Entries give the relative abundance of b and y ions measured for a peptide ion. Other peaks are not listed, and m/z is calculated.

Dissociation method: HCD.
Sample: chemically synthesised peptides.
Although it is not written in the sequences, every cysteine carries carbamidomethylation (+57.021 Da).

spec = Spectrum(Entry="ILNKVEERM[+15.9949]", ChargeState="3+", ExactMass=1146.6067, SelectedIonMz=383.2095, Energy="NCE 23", mass_to_charge=[227.175,322.154,404.205,451.197,461.227,517.769,580.240,679.308,807.403], I=[8,1,11,4,81,100,8,8,2], label=["b(2)","y(2)","y(6)^2+","y(3)","y(7)^2+","y(8)^2+","y(4)","y(5)","y(6)"])

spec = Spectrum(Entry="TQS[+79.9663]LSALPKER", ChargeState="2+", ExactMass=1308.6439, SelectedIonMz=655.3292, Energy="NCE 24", mass_to_charge=[175.119,230.114,304.162,397.112,432.257,457.277,510.196,529.309,540.776,597.228,642.393,668.265,713.430,781.349,800.462,913.547,1080.545,1135.539], I=[9,30,3,10,4,2,2,100,30,4,28,4,27,5,61,28,25,4], label=["y(1)","b(2)","y(2)","b(3)","y(3)","y(8)^2+","b(4)","y(4)","y(9)^2+","b(5)","y(5)","b(6)","y(6)","b(7)","y(7)","y(8)","y(9)","b(10)"])

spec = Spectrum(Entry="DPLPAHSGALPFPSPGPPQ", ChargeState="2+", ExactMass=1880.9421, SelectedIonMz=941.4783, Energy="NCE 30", mass_to_charge=[147.076,213.087,244.129,326.171,341.182,398.203,495.256,528.777,582.288,631.320,679.341,718.352,775.373,826.409,846.410,923.462,959.495,1036.546,1056.547,1203.616,1387.700,1388.696,1541.775,1556.786], I=[2,3,19,3,100,12,97,1,5,4,19,3,1,2,9,11,23,1,1,11,7,6,3,1], label=["y(1)","b(2)","y(2)","b(3)","y(3)","y(4)","y(5)","b(11)^2+","y(6)","b(6)","y(7)","b(7)","b(8)","y(8)","b(9)","y(9)","b(10)","y(10)","b(11)","b(12)","b(14)","y(14)","b(16)","y(16)"])

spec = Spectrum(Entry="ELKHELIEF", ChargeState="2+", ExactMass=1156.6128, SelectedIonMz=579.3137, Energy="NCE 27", mass_to_charge=[166.086,243.134,295.129,375.711,408.213,432.253,496.774,508.288,514.792,637.330,750.414,787.398,863.499,915.493,992.541], I=[86,30,38,9,23,14,91,9,11,18,70,9,100,18,43], label=["y(1)","b(2)","y(2)","b(6)^2+","y(3)","b(7)^2+","b(8)^2+","b(4)","y(8)^2+","b(5)","b(6)","y(6)","b(7)","y(7)","b(8)"])

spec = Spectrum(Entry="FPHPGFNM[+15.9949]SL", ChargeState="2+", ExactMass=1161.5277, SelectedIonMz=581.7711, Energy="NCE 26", mass_to_charge=[110.071,132.102,219.134,382.187,472.708,516.224,683.330,781.355,797.373,944.408,1031.440], I=[16,48,100,69,82,74,27,38,84,88,53], label=["imm. H","y(1)","y(2)","b(3)","b(8)^2+","b(9)^2+","b(6)","y(7)","b(7)","b(8)","b(9)"])

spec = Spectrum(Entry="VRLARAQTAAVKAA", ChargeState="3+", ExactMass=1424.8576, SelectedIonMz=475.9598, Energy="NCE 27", mass_to_charge=[161.092,289.187,519.812,569.346,633.394], I=[26,6,23,100,83], label=["y(2)","y(3)","b(10)^2+","b(11)^2+","b(12)^2+"])